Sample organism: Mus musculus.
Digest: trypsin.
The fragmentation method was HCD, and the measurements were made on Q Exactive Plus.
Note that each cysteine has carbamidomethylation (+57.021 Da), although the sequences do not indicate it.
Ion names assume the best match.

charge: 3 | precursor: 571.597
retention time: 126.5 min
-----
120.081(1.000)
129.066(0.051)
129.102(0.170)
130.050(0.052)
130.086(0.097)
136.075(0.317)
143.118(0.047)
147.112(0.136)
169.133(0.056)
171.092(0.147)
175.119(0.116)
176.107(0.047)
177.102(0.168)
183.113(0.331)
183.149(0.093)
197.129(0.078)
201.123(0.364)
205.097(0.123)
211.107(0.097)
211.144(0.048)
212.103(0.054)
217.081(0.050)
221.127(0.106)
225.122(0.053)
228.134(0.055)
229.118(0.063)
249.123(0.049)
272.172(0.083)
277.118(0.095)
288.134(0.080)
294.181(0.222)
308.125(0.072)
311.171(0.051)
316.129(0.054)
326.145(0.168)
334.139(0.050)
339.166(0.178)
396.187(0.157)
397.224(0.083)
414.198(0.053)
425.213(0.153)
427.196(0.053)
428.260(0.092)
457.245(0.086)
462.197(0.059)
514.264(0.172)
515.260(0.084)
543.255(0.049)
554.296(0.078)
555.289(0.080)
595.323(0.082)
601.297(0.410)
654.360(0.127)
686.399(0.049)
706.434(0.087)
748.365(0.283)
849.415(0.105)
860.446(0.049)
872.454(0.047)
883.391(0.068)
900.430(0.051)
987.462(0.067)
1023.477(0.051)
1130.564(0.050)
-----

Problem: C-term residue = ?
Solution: K (lysine).

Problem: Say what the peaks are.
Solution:
mz,ion
147.112,y1
294.181,y2
457.245,y3
514.264,y4
601.297,y5
748.365,y6
849.415,y7
425.213,y7^2
1023.477,y9
229.118,b2
414.198,b4
129.102,y1-H2O
130.086,y1-NH3
249.123,y4-NH3^2
211.107,b2-H2O
339.166,b3-H2O
396.187,b4-H2O
543.255,b5-H2O
201.123,a2
177.102,int GF-CO
205.097,int GF
217.081,int ES
228.134,int VQ
277.118,int FE
308.125,int SGY
316.129,int GFE-H2O
334.139,int GFE
462.197,int QGFE
120.081,imm F
136.075,imm Y

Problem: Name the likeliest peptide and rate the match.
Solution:
1. EVQGFESSTFSGYFK (secure, 99%)

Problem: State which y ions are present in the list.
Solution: y1, y2, y3, y4, y5, y6, y7 and y9.